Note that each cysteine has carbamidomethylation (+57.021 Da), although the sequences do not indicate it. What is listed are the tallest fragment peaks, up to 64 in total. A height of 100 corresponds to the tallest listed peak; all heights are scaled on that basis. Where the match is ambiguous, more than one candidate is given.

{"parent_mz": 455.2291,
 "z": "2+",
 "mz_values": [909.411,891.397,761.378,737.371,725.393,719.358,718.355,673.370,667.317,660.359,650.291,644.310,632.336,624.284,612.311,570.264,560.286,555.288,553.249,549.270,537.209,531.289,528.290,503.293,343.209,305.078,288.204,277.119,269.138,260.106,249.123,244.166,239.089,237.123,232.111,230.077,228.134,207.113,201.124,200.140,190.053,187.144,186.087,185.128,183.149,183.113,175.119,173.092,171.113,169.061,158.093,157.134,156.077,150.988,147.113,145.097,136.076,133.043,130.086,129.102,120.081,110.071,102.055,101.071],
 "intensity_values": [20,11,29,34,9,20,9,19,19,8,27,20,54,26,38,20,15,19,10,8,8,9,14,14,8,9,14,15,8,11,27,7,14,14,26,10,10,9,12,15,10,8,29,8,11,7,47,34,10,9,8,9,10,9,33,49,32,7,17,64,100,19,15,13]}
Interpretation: TAIAM(ox)GMAK
Chance of being right: 0.60
Next best: TAIAMGM(ox)AK 0.35
Observed mass: 908.444 Da
Fragment matches for the leading candidate: {"y1-H2O": 129.102, "y1-NH3": 130.086, "a2": 145.097, "y1": 147.113, "b2": 173.092, "y2-H2O": 200.140, "y2-NH3": 201.124, "y5": 553.249, "y6-CH4SO": 560.286, "y6": 624.284, "y7-CH4SO": 673.370, "y7": 737.371}

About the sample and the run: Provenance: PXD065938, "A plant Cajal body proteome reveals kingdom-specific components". The sample originates from Nicotiana benthamiana. Sample details: material: leaf nuclear fractions and isolated Cajal bodies; extract: fluorescence-activated sorted nuclei and particles, crosslink reversed; method: label-free, Orbitrap Exploris 480, top20 HCD; pooled peak list. The protease here was trypsin. Note that fragments of known charge are reported as if singly charged.